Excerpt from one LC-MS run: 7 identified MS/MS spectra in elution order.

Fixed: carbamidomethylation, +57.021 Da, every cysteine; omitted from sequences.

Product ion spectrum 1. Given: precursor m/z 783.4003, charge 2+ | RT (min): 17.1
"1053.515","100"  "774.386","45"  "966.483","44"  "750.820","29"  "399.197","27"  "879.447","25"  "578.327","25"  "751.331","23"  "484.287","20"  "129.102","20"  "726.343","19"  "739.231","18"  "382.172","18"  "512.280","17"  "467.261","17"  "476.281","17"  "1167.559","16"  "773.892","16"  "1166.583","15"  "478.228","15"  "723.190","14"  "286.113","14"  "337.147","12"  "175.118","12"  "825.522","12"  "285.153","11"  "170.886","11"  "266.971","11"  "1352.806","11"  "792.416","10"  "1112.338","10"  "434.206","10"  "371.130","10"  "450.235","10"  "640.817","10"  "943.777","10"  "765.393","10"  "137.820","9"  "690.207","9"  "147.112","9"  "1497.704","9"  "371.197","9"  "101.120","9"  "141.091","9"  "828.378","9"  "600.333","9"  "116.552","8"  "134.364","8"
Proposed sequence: LGNNLSSSTNTGSGKK selected as M+1
Confidence: very high, 99%
Calculated mass: 1563.7853 Da
Assignments: y(1)-H2O 129.102 | y(1) 147.112 | b(3) 285.153 | internal GNN 286.113 | b(4)-NH3 382.172 | b(4) 399.197 | y(5) 476.281 | a(5) 484.287 | b(5) 512.280 | y(13)^2+ 640.817 | y(15)^2+ 726.343 | p-H2O^2+ 773.892 | p-NH3^2+ 774.386 | y(8) 792.416 | y(9) 879.447 | y(10) 966.483 | y(11) 1053.515 | y(12) 1166.583

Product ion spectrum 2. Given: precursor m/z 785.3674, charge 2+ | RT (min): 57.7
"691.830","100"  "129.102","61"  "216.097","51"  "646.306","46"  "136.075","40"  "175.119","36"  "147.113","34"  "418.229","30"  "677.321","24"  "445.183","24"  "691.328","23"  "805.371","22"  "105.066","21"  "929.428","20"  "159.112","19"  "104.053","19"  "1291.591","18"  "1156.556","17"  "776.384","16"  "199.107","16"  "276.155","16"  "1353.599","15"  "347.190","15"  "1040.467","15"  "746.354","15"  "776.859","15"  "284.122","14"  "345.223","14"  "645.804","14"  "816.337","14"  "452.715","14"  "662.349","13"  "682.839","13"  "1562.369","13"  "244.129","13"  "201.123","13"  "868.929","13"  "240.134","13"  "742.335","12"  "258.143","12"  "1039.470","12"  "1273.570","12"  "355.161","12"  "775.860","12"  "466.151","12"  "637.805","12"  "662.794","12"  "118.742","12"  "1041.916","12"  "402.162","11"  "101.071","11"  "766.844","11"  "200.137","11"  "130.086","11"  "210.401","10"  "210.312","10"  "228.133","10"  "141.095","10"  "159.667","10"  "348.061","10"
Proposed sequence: SQADKDFDLMAAEK selected as M+1
Confidence: very high, 99%
Calculated mass: 1567.7188 Da
Assignments: immonium Q 101.071 | immonium M 104.053 | y(1)-H2O 129.102 | y(1)-NH3 130.086 | y(1) 147.113 | b(2) 216.097 | y(2)-H2O 258.143 | y(2) 276.155 | y(3) 347.190 | b(4) 402.162 | y(4) 418.229 | b(8)-H2O^2+ 445.183 | y(6) 662.349 | y(12)^2+ 677.321 | p-H2O^2+ 775.860 | y(9) 1039.470 | y(9) M+1 1040.467

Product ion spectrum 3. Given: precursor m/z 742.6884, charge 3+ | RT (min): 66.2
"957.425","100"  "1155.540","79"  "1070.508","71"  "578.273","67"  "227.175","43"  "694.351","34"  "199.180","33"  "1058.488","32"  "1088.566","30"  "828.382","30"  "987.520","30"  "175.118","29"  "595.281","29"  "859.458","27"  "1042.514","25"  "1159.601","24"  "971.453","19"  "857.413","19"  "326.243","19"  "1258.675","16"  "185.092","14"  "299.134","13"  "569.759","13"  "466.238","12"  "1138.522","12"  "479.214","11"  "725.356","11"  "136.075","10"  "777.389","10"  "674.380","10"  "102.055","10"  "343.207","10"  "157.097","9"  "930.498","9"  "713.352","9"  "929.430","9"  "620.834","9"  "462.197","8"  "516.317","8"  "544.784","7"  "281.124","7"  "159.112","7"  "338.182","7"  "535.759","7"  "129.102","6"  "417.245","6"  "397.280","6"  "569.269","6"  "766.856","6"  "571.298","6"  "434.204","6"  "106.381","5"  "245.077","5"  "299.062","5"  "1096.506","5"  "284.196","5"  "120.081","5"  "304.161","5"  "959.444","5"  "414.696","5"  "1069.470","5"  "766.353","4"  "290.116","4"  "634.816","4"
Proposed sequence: SVRPASDDELPSNYVEQYR selected as M+1
Confidence: very high, 99%
Calculated mass: 2224.0396 Da
Assignments: immonium E 102.055 | immonium Y 136.075 | internal PS-CO 157.097 | a(2) 159.112 | y(1) 175.118 | internal PS 185.092 | internal DE 245.077 | internal PSN-H2O 281.124 | internal PSN 299.134 | y(2) 338.182 | b(3) 343.207 | b(8)^2+ 414.696 | internal PSNY 462.197 | y(3) 466.238 | b(9)^2+ 479.214 | b(10)^2+ 535.759 | y(9)-H2O^2+ 569.269 | y(9)-NH3^2+ 569.759 | y(9)^2+ 578.273 | y(4) 595.281 | y(10)^2+ 634.816 | y(5) 694.351 | b(7) 713.352 | b(14)^2+ 766.353 | b(14)^2+ M+1 766.856 | b(8) 828.382 | y(6) 857.413 | a(9) 929.430 | b(9) 957.425 | y(7) 971.453 | a(10) 1042.514 | y(8) 1058.488 | b(10) 1070.508 | y(9)-NH3 1138.522 | y(9) 1155.540

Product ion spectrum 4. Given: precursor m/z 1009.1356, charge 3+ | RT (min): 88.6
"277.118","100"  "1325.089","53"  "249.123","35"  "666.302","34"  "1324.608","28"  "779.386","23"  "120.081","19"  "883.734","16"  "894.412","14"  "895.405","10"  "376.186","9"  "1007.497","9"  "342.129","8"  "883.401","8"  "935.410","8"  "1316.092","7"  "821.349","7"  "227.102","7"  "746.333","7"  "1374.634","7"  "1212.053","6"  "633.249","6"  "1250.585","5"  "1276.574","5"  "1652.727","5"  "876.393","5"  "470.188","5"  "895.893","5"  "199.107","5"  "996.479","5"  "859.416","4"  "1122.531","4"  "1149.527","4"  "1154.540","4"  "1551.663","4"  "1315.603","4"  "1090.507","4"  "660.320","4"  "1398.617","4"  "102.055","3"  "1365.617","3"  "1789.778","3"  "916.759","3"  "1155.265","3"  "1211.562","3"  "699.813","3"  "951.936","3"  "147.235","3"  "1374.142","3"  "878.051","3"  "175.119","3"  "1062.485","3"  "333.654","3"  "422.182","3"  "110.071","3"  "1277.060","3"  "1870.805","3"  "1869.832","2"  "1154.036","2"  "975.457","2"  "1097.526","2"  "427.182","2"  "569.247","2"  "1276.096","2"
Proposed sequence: FEVPEDQYILHTGEDQDIDLPFSCR selected as M+2
Confidence: high, 85%
Other contenders: FEVPEDQ(deam)YILHTGEDQDIDLPFSCR selected as M+1 [very low, 10%]
Calculated mass: 3022.3655 Da
From protein: Ferredoxin (AXG93_2022s1050, A0A176VXL2)
Assignments, taking the likeliest candidate: immonium E 102.055 | immonium H 110.071 | immonium F 120.081 | y(1) 175.119 | internal PE-CO 199.107 | internal PE 227.102 | a(2) 249.123 | b(2) 277.118 | y(5)^2+ 333.654 | internal PED 342.129 | b(3) 376.186 | y(3) 422.182 | internal PEDQ 470.188 | y(4) 569.247 | internal PEDQY 633.249 | y(5) 666.302 | internal PEDQYI 746.333 | y(6) 779.386 | y(7)-H2O 876.393 | y(22)^3+ 883.401 | y(22)^3+ M+1 883.734 | y(7) 894.412 | y(15)^2+ 895.405 | y(16)^2+ 951.936 | y(8) 1007.497 | y(9) 1122.531 | y(19)^2+ 1154.036 | y(19)^2+ M+1 1154.540 | y(20)^2+ 1211.562 | y(20)^2+ M+1 1212.053 | y(10) 1250.585 | y(22)-H2O^2+ 1315.603 | y(22)-NH3^2+ 1316.092 | y(22)^2+ 1324.608 | y(11) 1365.617 | y(23)^2+ 1374.142 | y(23)^2+ M+1 1374.634 | y(13) 1551.663 | y(14) 1652.727 | y(15) 1789.778

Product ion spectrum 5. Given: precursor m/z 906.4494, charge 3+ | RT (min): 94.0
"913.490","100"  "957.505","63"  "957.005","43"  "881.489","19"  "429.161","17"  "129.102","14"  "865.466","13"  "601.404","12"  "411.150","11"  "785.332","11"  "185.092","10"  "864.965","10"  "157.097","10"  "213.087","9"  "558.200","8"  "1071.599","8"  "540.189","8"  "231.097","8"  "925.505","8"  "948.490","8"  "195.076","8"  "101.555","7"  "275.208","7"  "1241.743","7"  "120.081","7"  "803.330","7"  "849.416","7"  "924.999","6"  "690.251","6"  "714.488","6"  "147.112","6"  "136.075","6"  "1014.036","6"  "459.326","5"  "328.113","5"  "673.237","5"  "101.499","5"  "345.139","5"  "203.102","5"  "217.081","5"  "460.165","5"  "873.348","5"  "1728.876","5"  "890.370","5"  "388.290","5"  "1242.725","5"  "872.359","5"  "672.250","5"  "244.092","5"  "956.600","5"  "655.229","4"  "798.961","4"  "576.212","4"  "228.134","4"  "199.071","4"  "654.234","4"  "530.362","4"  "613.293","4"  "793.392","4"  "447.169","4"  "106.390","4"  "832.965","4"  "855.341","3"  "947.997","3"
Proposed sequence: ETDTENISPPNM(ox)EGLDELIAAALKK selected as M+2
Confidence: high, 90%
Other contenders: ETDTENISPPN(deam)M(ox)EGLDELIAAALKK selected as M+1 [very low, 5%]
Calculated mass: 2714.3320 Da
Assignments, taking the likeliest candidate: y(1)-H2O 129.102 | y(1) 147.112 | internal SP-CO 157.097 | internal SP 185.092 | internal TD-H2O 199.071 | a(2) 203.102 | b(2)-H2O 213.087 | internal TD 217.081 | internal NI 228.134 | b(2) 231.097 | internal EN 244.092 | y(2) 275.208 | b(3)-H2O 328.113 | internal TEN 345.139 | y(3) 388.290 | b(4)-H2O 429.161 | b(4) 447.169 | y(4) 459.326 | internal DTEN 460.165 | y(5) 530.362 | b(5)-H2O 558.200 | b(5) 576.212 | y(6) 601.404 | b(6)-H2O 672.250 | b(6)-NH3 673.237 | b(6) 690.251 | y(7) 714.488 | b(7)-H2O 785.332 | b(7) 803.330 | y(16)-CH4SO^2+ 832.965 | y(16)^2+ 864.965 | y(16)^2+ M+1 865.466 | b(8)-H2O 872.359 | b(8)-NH3 873.348 | y(17)-CH4SO^2+ 881.489 | b(8) 890.370 | y(17)^2+ 913.490 | y(18)-CH4SO^2+ 924.999 | y(18)-CH4SO^2+ M+1 925.505 | y(18)-H2O^2+ 947.997 | y(18)-NH3^2+ 948.490 | y(9) 956.600 | y(18)^2+ 957.005 | y(18)^2+ M+1 957.505 | y(12) 1241.743

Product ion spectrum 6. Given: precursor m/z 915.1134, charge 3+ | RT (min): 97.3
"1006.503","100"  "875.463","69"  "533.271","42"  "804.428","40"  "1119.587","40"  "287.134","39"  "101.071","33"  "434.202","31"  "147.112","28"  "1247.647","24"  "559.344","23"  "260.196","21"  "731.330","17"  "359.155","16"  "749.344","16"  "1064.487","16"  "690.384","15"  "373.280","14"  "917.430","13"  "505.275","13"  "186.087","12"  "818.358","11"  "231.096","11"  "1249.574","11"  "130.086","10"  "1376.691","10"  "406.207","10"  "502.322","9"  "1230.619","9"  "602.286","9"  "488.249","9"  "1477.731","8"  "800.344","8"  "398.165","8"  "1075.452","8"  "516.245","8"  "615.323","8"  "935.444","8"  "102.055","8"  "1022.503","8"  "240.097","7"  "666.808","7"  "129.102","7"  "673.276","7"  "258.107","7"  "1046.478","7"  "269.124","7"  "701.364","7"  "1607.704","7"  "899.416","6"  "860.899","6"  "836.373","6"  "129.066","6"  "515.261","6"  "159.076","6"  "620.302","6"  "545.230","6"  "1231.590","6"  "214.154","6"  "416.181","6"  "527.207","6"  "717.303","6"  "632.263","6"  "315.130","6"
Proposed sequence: TGQFVSESVEGQTEQIM(ox)ANMGEILK selected as M+1
Confidence: high, 90%
Calculated mass: 2741.2888 Da
From protein: Uncharacterized protein (AXG93_4360s1080, A0A176W1C2)
Assignments: immonium Q 101.071 | immonium E 102.055 | y(1)-H2O 129.102 | y(1)-NH3 130.086 | y(1) 147.112 | b(2) 159.076 | internal GQ 186.087 | internal TE 231.096 | internal EQ-H2O 240.097 | internal EQ 258.107 | y(2) 260.196 | b(3)-H2O 269.124 | b(3) 287.134 | internal EGQ 315.130 | internal QTE 359.155 | y(3) 373.280 | a(4) 406.207 | b(4) 434.202 | y(4) 502.322 | a(5) 505.275 | b(5)-H2O 515.261 | b(5)-NH3 516.245 | b(5) 533.271 | y(5) 559.344 | b(6)-H2O 602.286 | b(6) 620.302 | y(6) 690.384 | b(7)-H2O 731.330 | b(7) 749.344 | y(7) 804.428 | b(8) 836.373 | y(8) 875.463 | b(9)-H2O 917.430 | b(9) 935.444 | y(9) 1022.503 | b(10)-H2O 1046.478 | b(10) 1064.487 | b(12) 1249.574 | b(15) 1607.704

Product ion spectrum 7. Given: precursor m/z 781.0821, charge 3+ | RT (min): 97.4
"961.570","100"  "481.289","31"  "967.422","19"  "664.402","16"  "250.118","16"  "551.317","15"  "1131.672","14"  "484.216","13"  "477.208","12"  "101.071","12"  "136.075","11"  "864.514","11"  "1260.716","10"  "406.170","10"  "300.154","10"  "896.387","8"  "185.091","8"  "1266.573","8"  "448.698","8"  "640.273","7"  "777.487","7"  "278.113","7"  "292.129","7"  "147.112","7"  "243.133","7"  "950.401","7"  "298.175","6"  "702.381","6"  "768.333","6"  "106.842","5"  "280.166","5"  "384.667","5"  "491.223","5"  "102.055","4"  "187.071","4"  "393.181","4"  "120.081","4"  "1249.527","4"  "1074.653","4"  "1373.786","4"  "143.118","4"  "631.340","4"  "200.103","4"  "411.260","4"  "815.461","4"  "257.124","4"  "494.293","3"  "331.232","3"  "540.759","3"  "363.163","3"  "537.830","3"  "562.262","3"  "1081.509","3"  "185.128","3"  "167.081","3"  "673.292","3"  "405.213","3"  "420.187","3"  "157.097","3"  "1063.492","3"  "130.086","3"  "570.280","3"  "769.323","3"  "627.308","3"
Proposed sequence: NYQAYQQALEGLPSIIGYAIK selected as M+1
Confidence: very high, 99%
Calculated mass: 2339.2161 Da
Assignments: immonium Q 101.071 | immonium E 102.055 | y(1)-NH3 130.086 | immonium Y 136.075 | y(1) 147.112 | internal PS-CO 157.097 | internal PS-H2O 167.081 | internal PS 185.091 | internal AL 185.128 | internal EG 187.071 | internal QA 200.103 | internal LE 243.133 | a(2) 250.118 | internal QQ 257.124 | b(2) 278.113 | internal LPS-H2O 280.166 | internal YQ 292.129 | internal LPS 298.175 | internal LEG 300.154 | y(3) 331.232 | internal YQA 363.163 | internal IGYA 405.213 | b(3) 406.170 | internal LPSI 411.260 | internal YQQ 420.187 | b(4) 477.208 | y(9)^2+ 481.289 | internal QAYQ 491.223 | y(4) 494.293 | y(10)^2+ 537.830 | y(5) 551.317 | internal PSIIGY 631.340 | b(5) 640.273 | y(6) 664.402 | b(6) 768.333 | y(7) 777.487 | y(8) 864.514 | b(7) 896.387 | b(8)-NH3 950.401 | y(9) 961.570 | b(8) 967.422 | b(9)-NH3 1063.492 | y(10) 1074.653 | y(11) 1131.672 | y(12) 1260.716 | b(11) 1266.573 | y(13) 1373.786

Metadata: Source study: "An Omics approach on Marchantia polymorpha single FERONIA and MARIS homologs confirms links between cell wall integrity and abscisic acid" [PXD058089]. The sample analysed here came from Marchantia polymorpha. Sample conditions: run type: fraction series; material: thallus with rhizoids; pooled conditions: Tak-1, Tak-2, Mpfer-1, Mpmri-1; extract: strong cation exchange fractionation; fraction: SCX fraction 7. Protease used: trypsin. Mass spectrometer Q Exactive Plus, fragmentation HCD.